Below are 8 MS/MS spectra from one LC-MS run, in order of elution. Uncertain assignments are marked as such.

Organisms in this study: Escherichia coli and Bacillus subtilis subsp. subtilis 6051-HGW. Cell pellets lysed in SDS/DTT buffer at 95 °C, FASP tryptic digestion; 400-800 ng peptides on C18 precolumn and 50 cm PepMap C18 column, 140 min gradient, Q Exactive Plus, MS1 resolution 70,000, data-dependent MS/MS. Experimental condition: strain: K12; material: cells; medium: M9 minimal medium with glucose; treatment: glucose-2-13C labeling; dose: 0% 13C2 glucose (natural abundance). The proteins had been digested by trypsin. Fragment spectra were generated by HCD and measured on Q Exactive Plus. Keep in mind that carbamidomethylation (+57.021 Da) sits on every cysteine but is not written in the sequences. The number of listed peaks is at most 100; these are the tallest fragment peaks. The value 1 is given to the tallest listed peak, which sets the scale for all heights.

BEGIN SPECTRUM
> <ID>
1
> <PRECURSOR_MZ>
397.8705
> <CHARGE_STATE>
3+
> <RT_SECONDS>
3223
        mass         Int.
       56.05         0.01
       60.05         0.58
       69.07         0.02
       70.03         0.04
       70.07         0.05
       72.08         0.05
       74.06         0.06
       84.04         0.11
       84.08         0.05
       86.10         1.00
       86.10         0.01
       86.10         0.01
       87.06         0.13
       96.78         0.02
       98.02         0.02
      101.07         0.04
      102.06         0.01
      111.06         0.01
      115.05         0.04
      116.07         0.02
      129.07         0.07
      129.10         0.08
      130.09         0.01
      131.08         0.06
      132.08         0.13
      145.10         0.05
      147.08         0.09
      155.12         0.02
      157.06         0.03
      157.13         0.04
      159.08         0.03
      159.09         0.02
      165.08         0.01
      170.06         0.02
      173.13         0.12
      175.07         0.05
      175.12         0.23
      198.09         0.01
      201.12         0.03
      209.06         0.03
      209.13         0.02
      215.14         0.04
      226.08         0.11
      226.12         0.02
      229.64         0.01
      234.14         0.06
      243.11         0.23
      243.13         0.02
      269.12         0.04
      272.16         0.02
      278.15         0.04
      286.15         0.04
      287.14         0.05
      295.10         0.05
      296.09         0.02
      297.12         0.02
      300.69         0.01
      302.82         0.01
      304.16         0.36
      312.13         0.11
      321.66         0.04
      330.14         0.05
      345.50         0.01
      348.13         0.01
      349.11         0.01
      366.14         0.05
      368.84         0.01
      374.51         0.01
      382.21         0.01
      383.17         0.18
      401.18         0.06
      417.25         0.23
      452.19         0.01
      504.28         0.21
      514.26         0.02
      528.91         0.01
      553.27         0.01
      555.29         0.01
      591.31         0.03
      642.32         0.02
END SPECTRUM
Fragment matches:
| m/z | ion |
|---|---|
| 175.12 | y1 |
| 304.16 | y2 |
| 417.25 | y3 |
| 209.13 | y3(2+) |
| 504.28 | y4 |
| 591.31 | y5 |
| 243.11 | b2 |
| 330.14 | b3 |
| 401.18 | b4 |
| 514.26 | b5 |
| 286.15 | y2-H2O |
| 287.14 | y2-NH3 |
| 226.08 | b2-NH3 |
| 312.13 | b3-H2O |
| 383.17 | b4-H2O |
| 87.06 | a1 |
| 131.08 | internal-SA-CO |
| 147.08 | internal-SS-CO |
| 157.06 | internal-SS-H2O |
| 159.08 | internal-SA |
| 173.13 | internal-LS-CO |
| 175.07 | internal-SS |
| 201.12 | internal-LS |
| 215.14 | internal-IE-CO |
| 243.13 | internal-IE |
| 272.16 | internal-SAL |
| 60.05 | imm. S |
| 84.04 | imm. E-H2O |
| 86.10 | imm. L/I |
| 101.07 | imm. Q |
| 102.06 | imm. E |
Assignment: NQSALSSSIER [99%]

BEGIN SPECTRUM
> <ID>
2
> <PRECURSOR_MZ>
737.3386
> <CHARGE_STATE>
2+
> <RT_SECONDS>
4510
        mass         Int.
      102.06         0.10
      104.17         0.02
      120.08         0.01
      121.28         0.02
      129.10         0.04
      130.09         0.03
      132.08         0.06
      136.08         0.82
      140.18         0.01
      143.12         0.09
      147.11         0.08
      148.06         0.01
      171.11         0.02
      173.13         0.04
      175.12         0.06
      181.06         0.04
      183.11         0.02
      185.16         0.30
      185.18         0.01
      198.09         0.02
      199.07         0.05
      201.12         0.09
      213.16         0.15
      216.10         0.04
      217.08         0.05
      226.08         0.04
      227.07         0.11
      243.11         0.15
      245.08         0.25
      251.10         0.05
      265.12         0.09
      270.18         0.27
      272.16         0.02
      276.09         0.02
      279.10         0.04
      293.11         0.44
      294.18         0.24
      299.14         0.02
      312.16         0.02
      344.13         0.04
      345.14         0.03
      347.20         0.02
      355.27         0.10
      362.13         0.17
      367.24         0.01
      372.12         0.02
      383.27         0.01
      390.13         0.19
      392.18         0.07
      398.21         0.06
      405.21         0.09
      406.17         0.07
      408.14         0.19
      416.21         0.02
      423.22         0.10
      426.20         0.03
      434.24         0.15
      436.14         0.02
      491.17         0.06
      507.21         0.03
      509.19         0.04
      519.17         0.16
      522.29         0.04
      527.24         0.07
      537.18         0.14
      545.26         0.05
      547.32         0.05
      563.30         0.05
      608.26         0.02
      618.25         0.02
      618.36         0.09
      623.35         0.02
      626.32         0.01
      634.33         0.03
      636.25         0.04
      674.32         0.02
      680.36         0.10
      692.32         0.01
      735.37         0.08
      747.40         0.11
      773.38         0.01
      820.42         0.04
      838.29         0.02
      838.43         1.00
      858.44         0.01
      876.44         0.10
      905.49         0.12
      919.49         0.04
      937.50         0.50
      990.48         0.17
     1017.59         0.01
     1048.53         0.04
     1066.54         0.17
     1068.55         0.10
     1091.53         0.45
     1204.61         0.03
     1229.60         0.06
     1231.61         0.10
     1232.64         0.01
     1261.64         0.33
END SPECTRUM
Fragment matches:
| m/z | ion |
|---|---|
| 147.11 | y1 |
| 294.18 | y2 |
| 423.22 | y3 |
| 522.29 | y4 |
| 680.36 | y6 |
| 838.43 | y8 |
| 937.50 | y9 |
| 1066.54 | y10 |
| 1229.60 | y11 |
| 245.08 | b2 |
| 408.14 | b3 |
| 537.18 | b4 |
| 636.25 | b5 |
| 129.10 | y1-H2O |
| 130.09 | y1-NH3 |
| 405.21 | y3-H2O |
| 820.42 | y8-H2O |
| 919.49 | y9-H2O |
| 1048.53 | y10-H2O |
| 227.07 | b2-H2O |
| 390.13 | b3-H2O |
| 519.17 | b4-H2O |
| 102.06 | a1 |
| 217.08 | a2 |
| 509.19 | a4 |
| 173.13 | internal-VT-CO |
| 183.11 | internal-VT-H2O |
| 198.09 | internal-TGG-H2O |
| 201.12 | internal-VT |
| 216.10 | internal-TGG |
| 251.10 | internal-DY-CO |
| 265.12 | internal-YE-CO |
| 279.10 | internal-DY |
| 293.11 | internal-YE |
| 392.18 | internal-YEV |
| 507.21 | internal-DYEV |
| 120.08 | imm. F |
| 136.08 | imm. Y |
Assignment: EDYEVTGGTVEFK [99%]
Likely interfering peptide: VIGITNEEAISTAR, 2+, precursor 737.40. Ions: y1 175.12, b2 213.16, b3 270.18, y3 347.20, b4 383.27, y4 434.24, y5 547.32, y6 618.36, y7 747.40, y8 876.44, y9 990.48, y10 1091.53, y11 1204.61, y12 1261.64

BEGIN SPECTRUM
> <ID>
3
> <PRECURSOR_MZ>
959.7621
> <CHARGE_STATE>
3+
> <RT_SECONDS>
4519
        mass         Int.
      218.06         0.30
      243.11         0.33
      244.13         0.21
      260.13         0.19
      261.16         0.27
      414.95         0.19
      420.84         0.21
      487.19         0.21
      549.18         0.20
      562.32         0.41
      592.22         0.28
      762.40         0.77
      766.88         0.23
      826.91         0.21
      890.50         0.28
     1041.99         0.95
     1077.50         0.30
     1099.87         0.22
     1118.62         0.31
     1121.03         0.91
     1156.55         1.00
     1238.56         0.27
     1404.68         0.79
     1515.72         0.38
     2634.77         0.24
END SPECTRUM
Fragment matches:
| m/z | ion |
|---|---|
| 261.16 | y2 |
| 562.32 | y5 |
| 762.40 | y7 |
| 890.50 | y8 |
| 1118.62 | y10 |
| 1404.68 | y13 |
| 766.88 | y14(2+) |
| 1041.99 | y19(2+) |
| 1077.50 | y20(2+) |
| 1121.03 | y21(2+) |
| 1156.55 | y22(2+) |
| 243.11 | b3 |
| 244.13 | y2-NH3 |
| 1515.72 | y14-NH3 |
| 549.18 | b5-NH3 |
| 218.06 | internal-GC |
Assignment: GQGCYASAGGCYLQGNDDLKAETSINK [90%]

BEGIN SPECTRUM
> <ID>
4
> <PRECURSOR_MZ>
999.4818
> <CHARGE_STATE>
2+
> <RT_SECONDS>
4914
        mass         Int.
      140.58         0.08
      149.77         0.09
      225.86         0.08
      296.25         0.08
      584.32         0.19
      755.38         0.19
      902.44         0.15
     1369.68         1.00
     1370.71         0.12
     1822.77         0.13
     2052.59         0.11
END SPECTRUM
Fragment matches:
| m/z | ion |
|---|---|
| 584.32 | y5 |
| 755.38 | y7 |
| 902.44 | y8 |
| 1369.68 | y12 |
Assignment: IEEEGAPEQLFGNPQSPR [60%]

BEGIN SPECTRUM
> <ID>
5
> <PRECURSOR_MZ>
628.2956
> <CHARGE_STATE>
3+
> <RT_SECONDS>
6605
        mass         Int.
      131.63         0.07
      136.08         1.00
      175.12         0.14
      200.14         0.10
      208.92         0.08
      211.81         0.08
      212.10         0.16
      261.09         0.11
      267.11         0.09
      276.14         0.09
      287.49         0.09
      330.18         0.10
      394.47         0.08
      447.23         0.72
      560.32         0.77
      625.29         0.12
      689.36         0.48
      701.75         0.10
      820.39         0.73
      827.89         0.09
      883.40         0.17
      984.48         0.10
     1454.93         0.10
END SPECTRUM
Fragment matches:
| m/z | ion |
|---|---|
| 175.12 | y1 |
| 447.23 | y4 |
| 560.32 | y5 |
| 689.36 | y6 |
| 820.39 | y7 |
| 276.14 | b2 |
| 883.40 | b8-NH3 |
| 212.10 | internal-PN |
| 261.09 | internal-ME |
| 625.29 | internal-PNIDNA |
| 136.08 | imm. Y |
Assignment: QFPNIDNAYMELGTNR [90%]

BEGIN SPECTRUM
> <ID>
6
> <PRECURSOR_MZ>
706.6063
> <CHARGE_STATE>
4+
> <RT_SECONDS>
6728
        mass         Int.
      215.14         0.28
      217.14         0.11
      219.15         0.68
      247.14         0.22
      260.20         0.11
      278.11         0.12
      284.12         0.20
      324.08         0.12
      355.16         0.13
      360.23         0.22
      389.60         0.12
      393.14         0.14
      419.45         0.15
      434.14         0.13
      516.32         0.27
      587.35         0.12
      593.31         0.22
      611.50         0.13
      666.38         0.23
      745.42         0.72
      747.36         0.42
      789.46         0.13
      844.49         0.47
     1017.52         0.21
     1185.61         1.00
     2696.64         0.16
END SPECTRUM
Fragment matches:
| m/z | ion |
|---|---|
| 260.20 | y2 |
| 1017.52 | y9 |
| 1185.61 | y11 |
| 593.31 | y11(2+) |
| 247.14 | b2 |
| 360.23 | b3 |
| 789.46 | b8 |
| 219.15 | a2 |
| 215.14 | internal-LT |
| 278.11 | internal-YN |
| 284.12 | internal-DAP |
| 355.16 | internal-DAPA |
| 393.14 | internal-DYN |
Assignment: FVLLTSGATVADYNDAPADAQQSEVLK [60%]

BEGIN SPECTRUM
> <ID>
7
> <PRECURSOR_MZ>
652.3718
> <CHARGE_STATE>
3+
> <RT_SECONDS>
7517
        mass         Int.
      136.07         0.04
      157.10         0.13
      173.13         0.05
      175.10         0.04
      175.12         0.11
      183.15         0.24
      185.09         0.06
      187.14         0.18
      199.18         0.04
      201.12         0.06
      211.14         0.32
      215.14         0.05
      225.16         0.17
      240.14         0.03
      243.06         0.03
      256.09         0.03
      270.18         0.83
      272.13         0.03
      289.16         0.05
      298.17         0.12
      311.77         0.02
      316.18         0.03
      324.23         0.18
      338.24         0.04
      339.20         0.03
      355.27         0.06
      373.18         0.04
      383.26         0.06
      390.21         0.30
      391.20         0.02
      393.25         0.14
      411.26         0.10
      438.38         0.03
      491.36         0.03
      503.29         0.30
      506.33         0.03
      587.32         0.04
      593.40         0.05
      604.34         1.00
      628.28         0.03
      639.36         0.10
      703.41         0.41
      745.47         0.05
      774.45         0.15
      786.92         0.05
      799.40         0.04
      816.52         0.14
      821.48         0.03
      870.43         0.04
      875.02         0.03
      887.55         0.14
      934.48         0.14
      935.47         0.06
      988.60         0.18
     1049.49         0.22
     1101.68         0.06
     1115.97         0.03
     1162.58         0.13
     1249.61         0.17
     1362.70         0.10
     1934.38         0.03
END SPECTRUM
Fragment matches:
| m/z | ion |
|---|---|
| 175.12 | y1 |
| 289.16 | y2 |
| 390.21 | y3 |
| 503.29 | y4 |
| 604.34 | y5 |
| 703.41 | y6 |
| 774.45 | y7 |
| 934.48 | y8 |
| 1162.58 | y10 |
| 1249.61 | y11 |
| 1362.70 | y12 |
| 786.92 | y14(2+) |
| 157.10 | b2 |
| 270.18 | b3 |
| 383.26 | b4 |
| 593.40 | b6 |
| 272.13 | y2-NH3 |
| 373.18 | y3-NH3 |
| 587.32 | y5-NH3 |
| 355.27 | a4 |
| 173.13 | internal-LS-CO |
| 183.15 | internal-LP-CO |
| 187.14 | internal-TI-CO |
| 201.12 | internal-LS |
| 211.14 | internal-LP |
| 215.14 | internal-TI |
| 298.17 | internal-TIT-H2O |
| 316.18 | internal-TIT |
| 324.23 | internal-LLP |
| 411.26 | internal-PLLS |
| 639.36 | internal-PLLSLD |
Assignment: GVLLPLLSLDCAVTITNR [99%]

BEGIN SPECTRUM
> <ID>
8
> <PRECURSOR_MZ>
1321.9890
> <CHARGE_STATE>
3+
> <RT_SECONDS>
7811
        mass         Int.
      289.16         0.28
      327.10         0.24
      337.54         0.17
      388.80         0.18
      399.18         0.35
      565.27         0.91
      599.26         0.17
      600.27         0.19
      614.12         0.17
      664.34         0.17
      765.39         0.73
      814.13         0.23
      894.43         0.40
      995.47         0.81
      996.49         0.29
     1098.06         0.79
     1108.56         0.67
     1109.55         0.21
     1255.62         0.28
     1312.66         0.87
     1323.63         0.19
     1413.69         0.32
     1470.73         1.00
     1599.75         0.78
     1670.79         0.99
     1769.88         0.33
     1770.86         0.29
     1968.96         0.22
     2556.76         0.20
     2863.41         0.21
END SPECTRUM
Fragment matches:
| m/z | ion |
|---|---|
| 289.16 | y2 |
| 565.27 | y4 |
| 664.34 | y5 |
| 765.39 | y6 |
| 894.43 | y7 |
| 995.47 | y8 |
| 1108.56 | y9 |
| 1255.62 | y10 |
| 1312.66 | y11 |
| 1413.69 | y12 |
| 1470.73 | y13 |
| 1599.75 | y14 |
| 1670.79 | y15 |
| 1769.88 | y16 |
| 1098.06 | b20(2+) |
| 1770.86 | y32-NH3(2+) |
Assignment: TAPHPAFPTDMQAQFTLLNLVAEGTGFITETVFENR [90%]